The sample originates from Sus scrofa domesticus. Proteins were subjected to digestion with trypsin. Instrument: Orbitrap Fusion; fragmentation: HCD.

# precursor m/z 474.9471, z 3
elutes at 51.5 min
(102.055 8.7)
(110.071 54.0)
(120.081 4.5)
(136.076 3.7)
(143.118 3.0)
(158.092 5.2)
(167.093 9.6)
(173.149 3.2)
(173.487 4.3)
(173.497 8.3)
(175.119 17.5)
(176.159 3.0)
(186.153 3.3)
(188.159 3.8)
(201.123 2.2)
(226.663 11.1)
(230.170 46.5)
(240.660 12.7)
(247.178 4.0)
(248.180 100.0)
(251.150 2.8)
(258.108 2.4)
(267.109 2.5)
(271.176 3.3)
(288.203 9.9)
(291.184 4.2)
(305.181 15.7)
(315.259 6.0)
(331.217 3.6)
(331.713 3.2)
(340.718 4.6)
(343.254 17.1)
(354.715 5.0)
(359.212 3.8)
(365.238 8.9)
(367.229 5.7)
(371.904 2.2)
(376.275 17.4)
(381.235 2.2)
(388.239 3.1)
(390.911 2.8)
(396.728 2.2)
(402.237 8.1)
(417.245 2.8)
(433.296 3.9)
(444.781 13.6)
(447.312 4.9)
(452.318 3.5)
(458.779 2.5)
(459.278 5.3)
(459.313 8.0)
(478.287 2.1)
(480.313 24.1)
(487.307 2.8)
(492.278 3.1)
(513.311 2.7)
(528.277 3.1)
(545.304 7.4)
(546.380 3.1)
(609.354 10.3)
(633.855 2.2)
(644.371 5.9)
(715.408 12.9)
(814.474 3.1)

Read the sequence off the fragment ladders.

The 3+ precursor ion, m/z 474.9471, has neutral mass 1421.819 Da.

Beginning at water plus a proton (19.018), read the y ions from the C-terminus:
y1 175.119: +156.101 = R
y2 288.203: +113.084 = L/I
y3 417.245: +129.042 = E
y4 545.304: +128.059 = Q
y5 644.371: +99.067 = V
y6 715.408: +71.037 = A
y7 814.474: +99.066 = V
Remainder from the last y ion to MH+: 608.35 = an unread stretch

b ladder (N-terminus first), start = proton (1.007):
b1 343.254: +342.247 = L/I with the terminal +229.16
b2 480.313: +137.059 = H
b3 609.354: +129.041 = E

Spectrum assigned to (tmt)-IHEVAVQELR (calc. 1421.819 Da). The masses do not tell L from I, so that choice is not read from the ladders.

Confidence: 99%
Labelled peaks: 110.07 Imm-H | 230.17 whole tag | 480.31 b2 | 175.12 y1 | 343.25 b1 | 305.18 b3²⁺ | 715.41 y6 | 240.66 b2²⁺ | 609.35 b3 | 288.20 y2 | 102.06 Imm-E | 545.30 y4 | 315.26 a1 | 644.37 y5 | 158.09 y1-NH3 | 354.72 b4²⁺ | 452.32 a2 | 271.18 y2-NH3 | 528.28 y4-NH3 | 814.47 y7 | 417.25 y3